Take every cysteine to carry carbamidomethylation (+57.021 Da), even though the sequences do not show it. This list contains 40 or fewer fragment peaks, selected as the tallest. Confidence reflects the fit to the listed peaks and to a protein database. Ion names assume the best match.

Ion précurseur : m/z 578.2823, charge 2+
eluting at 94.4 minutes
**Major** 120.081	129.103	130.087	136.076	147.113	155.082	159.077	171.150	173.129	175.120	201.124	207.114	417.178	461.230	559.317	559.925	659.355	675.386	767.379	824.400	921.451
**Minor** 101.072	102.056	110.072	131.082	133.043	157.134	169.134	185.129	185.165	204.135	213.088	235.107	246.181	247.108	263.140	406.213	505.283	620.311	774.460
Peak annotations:
y1 +K: 147.11
y2 +V: 246.18
y3 +C: 406.21
y4 +V: 505.28
y5 +D: 620.31
y6 +F: 767.38
y7 +G: 824.40
y8 +P: 921.45
y8(2+): 461.23
b2 +YA: 235.11
y1-18: 129.10
y1-17: 130.09
a2: 207.11
int PG: 155.08
int PGFD: 417.18
imm(F): 120.08
imm(C(cam)): 133.04
imm(Y): 136.08
Potential peptides: {"YAPGFDVCVK": "99%"}
Theoretical neutral mass: 1154.5430 Da | Intensity explained: 61% | Species: Homo sapiens

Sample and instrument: Taxon: Homo sapiens. The sample: material: colorectal tissue, microdissected cells (FFPE); clinical group: adenoma. Method used for fragmentation: HCD.